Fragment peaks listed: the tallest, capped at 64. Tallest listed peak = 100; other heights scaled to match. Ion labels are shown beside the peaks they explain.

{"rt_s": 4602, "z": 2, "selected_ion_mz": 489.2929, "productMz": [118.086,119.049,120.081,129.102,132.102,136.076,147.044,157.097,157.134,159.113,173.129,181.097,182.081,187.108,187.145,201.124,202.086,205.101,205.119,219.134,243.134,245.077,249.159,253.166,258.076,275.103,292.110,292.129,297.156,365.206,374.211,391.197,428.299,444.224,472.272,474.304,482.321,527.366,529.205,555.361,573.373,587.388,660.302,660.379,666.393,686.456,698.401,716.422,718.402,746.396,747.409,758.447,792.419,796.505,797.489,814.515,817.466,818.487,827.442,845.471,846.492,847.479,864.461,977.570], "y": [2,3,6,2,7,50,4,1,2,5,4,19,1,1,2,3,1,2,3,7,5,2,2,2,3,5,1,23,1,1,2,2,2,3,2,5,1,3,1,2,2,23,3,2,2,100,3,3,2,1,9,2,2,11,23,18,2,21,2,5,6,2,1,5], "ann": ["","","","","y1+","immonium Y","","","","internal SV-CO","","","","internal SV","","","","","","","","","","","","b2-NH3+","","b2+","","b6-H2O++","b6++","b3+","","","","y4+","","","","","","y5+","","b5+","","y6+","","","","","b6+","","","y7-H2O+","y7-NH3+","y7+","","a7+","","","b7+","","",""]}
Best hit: YQVLRSVL 99%
Modifications: none
Calculated mass: 976.5706 Da
Share of listed intensity explained: 71%
Bonds covered: 7 of 7
Protein: Nucleolar protein 6 (NOL6, Q9H6R4)

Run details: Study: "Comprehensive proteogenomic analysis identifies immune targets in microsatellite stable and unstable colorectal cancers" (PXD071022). The origin of the sample is Homo sapiens. The sample: material: primary tumor tissue (colon); clinical group: colorectal adenocarcinoma; extract: HLA class I peptides (W6/32 immunoprecipitation). The experiment did not involve protease digestion of the sample. Spectrometer: Orbitrap Ascend.